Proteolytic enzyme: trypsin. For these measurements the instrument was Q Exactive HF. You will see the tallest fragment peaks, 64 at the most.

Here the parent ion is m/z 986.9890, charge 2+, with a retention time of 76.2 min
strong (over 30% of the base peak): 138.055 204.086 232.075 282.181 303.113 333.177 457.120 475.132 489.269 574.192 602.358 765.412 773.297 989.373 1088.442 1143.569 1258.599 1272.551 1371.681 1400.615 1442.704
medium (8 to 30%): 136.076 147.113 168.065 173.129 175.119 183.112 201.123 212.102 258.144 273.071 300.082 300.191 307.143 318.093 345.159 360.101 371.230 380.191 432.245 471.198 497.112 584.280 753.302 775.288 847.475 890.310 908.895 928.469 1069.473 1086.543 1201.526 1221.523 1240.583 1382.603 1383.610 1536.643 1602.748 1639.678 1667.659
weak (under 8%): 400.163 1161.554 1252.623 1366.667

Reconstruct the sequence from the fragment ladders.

With m/z 986.9890 and charge 2+, the precursor has a neutral mass of 1971.963 Da.

y ions: C-terminus first, starting mass water plus a proton (19.018):
y1 147.113: +128.095 = K
y(n) 333.177: +186.064 = a gap consistent with W, or A + D, or E + G
y(n) 432.245: +99.068 = V
y(n) 489.269: +57.024 = G
y(n) 602.358: +113.089 = L/I
y(n) 765.412: +163.054 = Y
y(n) 928.469: +163.057 = Y
y(n) 1086.543: +158.074 = a gap consistent with A + S, or G + T
y(n) 1143.569: +57.026 = G
y(n) 1258.599: +115.030 = D
y(n) 1371.681: +113.082 = L/I
y(n) 1442.704: +71.023 = A
y(n) 1602.748: +160.044 = C(+57.02)
Taking the last y ion from MH+ leaves 370.22 = an unread stretch

b ladder as read from the N-terminus, with a proton (1.007) as the base:
b2 201.123: +200.116 = a gap consistent with L/I + S, or T + V
b3 300.191: +99.068 = V
b4 371.230: +71.039 = A

Sequence with mass gaps: [200.116 Da]VAC[Carbamidomethyl]ALDG[158.074 Da]YYLGV[186.064 Da]K. I and L are not distinguished.

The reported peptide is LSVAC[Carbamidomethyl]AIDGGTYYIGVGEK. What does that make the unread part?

LS accounts for the 200.116 gap (calc. 200.116).
GT accounts for the 158.074 gap (calc. 158.069).
GE accounts for the 186.064 gap (calc. 186.064).
The whole peptide comes to 1971.961 Da, against 1971.963 measured.

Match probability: 99%
Marked peaks: 136.08 (immonium Y); 147.11 (y1+); 173.13 (a2+); 183.11 (b2-H2O+); 201.12 (b2+); 232.08 (int. AC[Carbamidomethyl]); 258.14 (y2-H2O+); 282.18 (b3-H2O+); 300.19 (b3+); 303.11 (int. AC[Carbamidomethyl]A); 333.18 (y3+); 345.16 (int. C[Carbamidomethyl]AI); 371.23 (b4+); 432.25 (y4+); 489.27 (y5+); 584.28 (b6-H2O+); 602.36 (y6+); 765.41 (y7+); 928.47 (y8+); 1086.54 (y10+); 1143.57 (y11+); 1240.58 (y12-H2O+); 1258.60 (y12+); 1371.68 (y13+); 1442.70 (y14+); 1602.75 (y15+)